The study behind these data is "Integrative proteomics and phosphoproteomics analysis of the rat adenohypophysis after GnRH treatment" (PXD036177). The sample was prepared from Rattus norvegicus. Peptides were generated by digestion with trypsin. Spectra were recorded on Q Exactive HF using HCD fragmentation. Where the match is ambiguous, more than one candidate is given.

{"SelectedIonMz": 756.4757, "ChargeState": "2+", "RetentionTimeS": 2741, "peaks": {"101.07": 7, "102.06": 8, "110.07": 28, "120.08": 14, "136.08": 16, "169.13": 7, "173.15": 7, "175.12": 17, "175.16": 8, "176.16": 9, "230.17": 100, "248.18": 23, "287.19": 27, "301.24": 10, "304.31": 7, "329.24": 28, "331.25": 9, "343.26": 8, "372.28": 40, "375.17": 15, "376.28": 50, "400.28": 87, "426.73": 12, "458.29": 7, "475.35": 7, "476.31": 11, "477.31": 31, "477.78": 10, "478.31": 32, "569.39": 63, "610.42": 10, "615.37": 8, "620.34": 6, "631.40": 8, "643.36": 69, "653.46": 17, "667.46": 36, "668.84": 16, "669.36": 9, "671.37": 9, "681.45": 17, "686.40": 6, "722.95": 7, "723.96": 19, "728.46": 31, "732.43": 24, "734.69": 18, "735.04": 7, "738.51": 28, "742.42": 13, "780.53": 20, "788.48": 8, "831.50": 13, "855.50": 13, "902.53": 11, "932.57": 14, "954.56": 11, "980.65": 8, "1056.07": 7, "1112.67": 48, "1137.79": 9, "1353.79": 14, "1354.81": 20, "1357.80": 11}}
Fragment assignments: intact tag at 230.17, b1 at 287.19, a2 at 372.28, y3 at 375.17, b2 at 400.28, b7++ at 569.39, b4 at 610.42, a5 at 653.46, b9++ at 667.46, b5 at 681.45, y4 at 732.43, internal PLAVK(+229.16) at 738.51, b6 at 780.53, y5 at 831.50, y6 at 902.53, y8 at 1112.67, b7 at 1137.79
Leading candidate: (+229.16)-GLPLAVK(+229.16)PVC(+57.02)
Certainty: very strong, 99%
Modifications: a TMT 6/10/11-plex tag on the N-terminus, a TMT 6/10/11-plex tag on K7 and carbamidomethylation on C10
Chemical formula: C64[13C]8H124N14[15N]2O16S
Share of listed intensity explained: 45%
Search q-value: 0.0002
Residues the ladder does not order: P3-L4, P8-V9